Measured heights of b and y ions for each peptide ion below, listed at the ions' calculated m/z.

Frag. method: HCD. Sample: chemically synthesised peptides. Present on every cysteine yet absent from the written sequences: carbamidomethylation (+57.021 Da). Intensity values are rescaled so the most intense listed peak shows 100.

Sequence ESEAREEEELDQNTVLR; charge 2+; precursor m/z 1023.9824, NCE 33
175.119 30 y1+
217.082 1 b2+
288.203 7 y2+
346.124 5 b3+
387.271 3 y3+
488.319 5 y4+
573.263 8 b5+
602.362 6 y5+
659.276 2 b11++
702.305 5 b6+
723.305 2 b12++
730.421 100 y6+
830.850 6 b14++
831.348 15 b7+
845.448 12 y7+
851.424 73 y14++
915.945 2 y15++
958.532 17 y8+
959.461 39 y16++
960.391 13 b8+
1087.574 15 y9+
1089.433 13 b9+
1202.517 8 b10+
1216.617 15 y10+
1317.544 65 b11+
1345.659 8 y11+
1474.702 11 y12+
1872.846 2 b16+

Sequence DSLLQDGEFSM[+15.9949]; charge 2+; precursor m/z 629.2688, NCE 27
166.053 78 y1+
203.066 13 b2+
253.085 100 y2+
316.150 83 b3+
400.154 44 y3+
429.234 32 b4+
529.196 4 y4+
557.293 9 b5+
586.218 13 y5+
672.320 4 b6+
701.245 19 y6+
829.303 23 y7+
858.384 7 b8+
942.387 16 y8+
1005.452 6 b9+

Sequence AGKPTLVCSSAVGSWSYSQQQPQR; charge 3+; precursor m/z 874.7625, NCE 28
175.119 17 y1+
257.161 8 b3+
400.230 100 y3+
501.258 7 b10++
517.754 5 y8++
528.289 31 y4+
568.345 10 b6+
614.821 6 b13++
656.347 21 y5+
658.337 6 b14++
667.414 10 b7+
784.406 22 y6+
827.444 7 b8+
871.438 44 y7+
1034.501 38 y8+
1047.999 5 b20++
1072.546 16 b11+
1121.533 57 y9+
1171.614 17 b12+
1228.635 10 b13+
1307.613 20 y10+
1315.667 10 b14+
1394.645 8 y11+
1451.666 16 y12+

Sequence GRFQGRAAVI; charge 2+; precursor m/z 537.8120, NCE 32
132.102 36 y1+
214.130 29 b2+
231.170 35 y2+
351.693 50 b6++
361.198 9 b3+
387.212 7 b7++
422.730 33 b8++
472.265 49 b9++
489.257 12 b4+
509.301 8 y9++
546.278 4 b5+
586.367 38 y6+
714.426 36 y7+
861.494 100 y8+

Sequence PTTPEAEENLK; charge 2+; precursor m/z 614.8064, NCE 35
147.113 17 y1+
199.108 63 b2+
260.197 8 y2+
300.155 16 b3+
374.240 21 y3+
397.208 1 b4+
416.706 1 y7++
465.232 71 y8++
503.282 19 y4+
515.756 16 y9++
526.251 3 b5+
597.288 5 b6+
632.325 12 y5+
703.362 30 y6+
726.330 2 b7+
832.405 17 y7+
855.373 1 b8+
929.457 100 y8+
969.416 2 b9+
1030.505 27 y9+
1082.500 1 b10+
1131.553 17 y10+

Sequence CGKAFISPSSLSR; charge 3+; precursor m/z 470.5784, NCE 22
175.119 5 y1+
262.151 2 y2+
323.680 100 y6++
339.176 6 b6++
367.196 33 y7++
375.235 5 y3+
382.692 24 b7++
431.218 7 b8++
474.734 2 b9++
549.299 31 y5+
564.260 13 b5+
646.352 81 y6+
677.344 24 b6+
733.384 18 y7+
764.376 29 b7+

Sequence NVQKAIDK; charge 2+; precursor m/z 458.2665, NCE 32
147.113 100 y1+
214.119 39 b2+
262.140 45 y2+
342.177 9 b3+
351.711 12 y6++
375.224 19 y3+
401.245 28 y7++
446.261 45 y4+
541.309 15 b5+
574.356 52 y5+
654.393 14 b6+
702.414 90 y6+
769.420 9 b7+